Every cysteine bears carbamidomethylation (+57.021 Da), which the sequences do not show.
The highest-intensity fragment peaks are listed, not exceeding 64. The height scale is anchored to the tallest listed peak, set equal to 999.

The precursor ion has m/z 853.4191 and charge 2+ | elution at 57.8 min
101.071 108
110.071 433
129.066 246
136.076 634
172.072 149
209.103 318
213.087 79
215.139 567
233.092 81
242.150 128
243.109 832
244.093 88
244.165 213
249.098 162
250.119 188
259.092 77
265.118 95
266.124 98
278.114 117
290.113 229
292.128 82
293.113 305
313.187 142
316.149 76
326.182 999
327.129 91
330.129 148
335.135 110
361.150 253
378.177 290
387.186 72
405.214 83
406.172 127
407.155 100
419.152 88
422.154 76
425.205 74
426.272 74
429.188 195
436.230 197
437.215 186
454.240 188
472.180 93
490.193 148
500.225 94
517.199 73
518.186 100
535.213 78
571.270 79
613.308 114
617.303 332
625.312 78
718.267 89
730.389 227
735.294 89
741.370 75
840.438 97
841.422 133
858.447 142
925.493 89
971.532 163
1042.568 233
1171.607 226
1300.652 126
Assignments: 101.071 a2 | 110.071 imm. H | 129.066 b2 | 136.076 imm. Y | 172.072 int GN | 209.103 int HA | 242.150 int LQ | 243.109 b3 | 250.119 int NY-CO | 259.092 int EE | 265.118 int YE-CO | 266.124 int QH | 278.114 int NY | 292.128 int YQ | 293.113 int YE | 313.187 int ALQ | 326.182 y3 | 330.129 int EEA | 335.135 int GNY | 378.177 a4 | 405.214 int QLY | 406.172 b4 | 407.155 int NYE | 422.154 int YEE | 426.272 int ALQL | 429.188 int YQH | 436.230 y4-H2O | 437.215 y4-NH3 | 454.240 y4 | 500.225 int YQHA | 517.199 b5-H2O | 518.186 b5-NH3 | 535.213 b5 | 617.303 y5 | 718.267 b7-NH3 | 730.389 y6 | 735.294 b7 | 841.422 y7-NH3 | 858.447 y7 | 971.532 y8 | 1042.568 y9 | 1171.607 y10 | 1300.652 y11
Proposed peptides:
#1 AGNYEEALQLYQHAV, probability 99%
Theoretical neutral mass: 1704.8107 Da; Precursor mass error: +7.6 ppm; Intensity explained: 76%; From protein: Vacuolar protein sorting-associated protein 4B (VPS4B, O75351); Order not fixed by the main ion series: A1-G2, H13-V15

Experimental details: The sample originates from Homo sapiens. Sample conditions: clinical group: histologically normal; time: adult; material: lung; extract: basic reversed-phase peptide fractionation; method: basic reversed-phase fractionation, LTQ Orbitrap Velos; fraction: 07. Precursors were fragmented using HCD.